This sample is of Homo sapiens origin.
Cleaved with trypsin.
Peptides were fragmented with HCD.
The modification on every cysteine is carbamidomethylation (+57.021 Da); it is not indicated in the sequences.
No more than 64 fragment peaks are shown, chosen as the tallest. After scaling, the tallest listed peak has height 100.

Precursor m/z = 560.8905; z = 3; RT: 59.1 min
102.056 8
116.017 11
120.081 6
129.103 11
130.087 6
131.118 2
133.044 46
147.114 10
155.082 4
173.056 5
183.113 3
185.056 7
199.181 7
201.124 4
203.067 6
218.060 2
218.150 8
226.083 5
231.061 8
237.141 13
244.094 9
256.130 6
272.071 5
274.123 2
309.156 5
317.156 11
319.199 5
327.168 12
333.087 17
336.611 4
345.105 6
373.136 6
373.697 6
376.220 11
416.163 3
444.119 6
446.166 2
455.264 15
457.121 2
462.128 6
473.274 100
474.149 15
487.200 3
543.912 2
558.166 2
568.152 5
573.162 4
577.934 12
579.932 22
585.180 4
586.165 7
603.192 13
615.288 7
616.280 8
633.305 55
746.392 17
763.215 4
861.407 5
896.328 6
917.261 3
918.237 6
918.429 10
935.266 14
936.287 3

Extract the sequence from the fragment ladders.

Precursor m/z 560.8905, charge 3+, neutral mass 1679.650 Da.

Series: y; read from: C-terminus; start: water plus a proton (19.018):
y1 147.114: +128.096 = K
y2 218.150: +71.036 = A
y3 319.199: +101.049 = T
y4 376.220: +57.021 = G
y5 473.274: +97.054 = P
y6 633.305: +160.031 = C(+57.02)
y7 746.392: +113.087 = L/I
y8 861.407: +115.015 = D
y9 918.429: +57.022 = G
Whole peptide (MH+) minus the last y ion: 762.23 = unidentified residues

b-ion series, N-terminus onward, starting at 1.007 (a proton):
b2 231.061: +230.054 = maybe D + D
b3 345.105: +114.044 = N
b4 474.149: +129.044 = E
b5 603.192: +129.043 = E
b6 763.215: +160.023 = C(+57.02)
b8 935.266: +172.051 = a mass that would fit D + G

That gives (230.054 Da)NEECGDLCPGTAK; these steps do not settle the rest. L stands for leucine or isoleucine, which have the same mass.

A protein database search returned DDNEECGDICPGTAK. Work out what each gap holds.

- DD: calculated 230.054, observed 230.054
Peptide mass: 1679.640 Da (calculated).

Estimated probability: 99%
Ions assigned: 147.114 [y1], 218.150 [y2], 319.199 [y3], 376.220 [y4], 473.274 [y5], 237.141 [y5 2+], 633.305 [y6], 317.156 [y6 2+], 746.392 [y7], 373.697 [y7 2+], 861.407 [y8], 918.429 [y9], 231.061 [b2], 345.105 [b3], 474.149 [b4], 603.192 [b5], 763.215 [b6], 935.266 [b8], 129.103 [y1-H2O], 130.087 [y1-NH3], 201.124 [y2-NH3], 455.264 [y5-H2O], 615.288 [y6-H2O], 616.280 [y6-NH3], 457.121 [b4-NH3], 585.180 [b5-H2O], 586.165 [b5-NH3], 917.261 [b8-H2O], 918.237 [b8-NH3], 203.067 [a2], 155.082 [internal PG], 173.056 [internal GD], 218.060 [internal CG], 226.083 [internal NE-H2O], 244.094 [internal NE], 256.130 [internal PGT], 274.123 [internal IC], 327.168 [internal PGTA], 333.087 [internal CGD], 373.136 [internal NEE], 416.163 [internal CPGT], 462.128 [internal ECGD], 102.056 [immonium E], 133.044 [immonium C(cam)]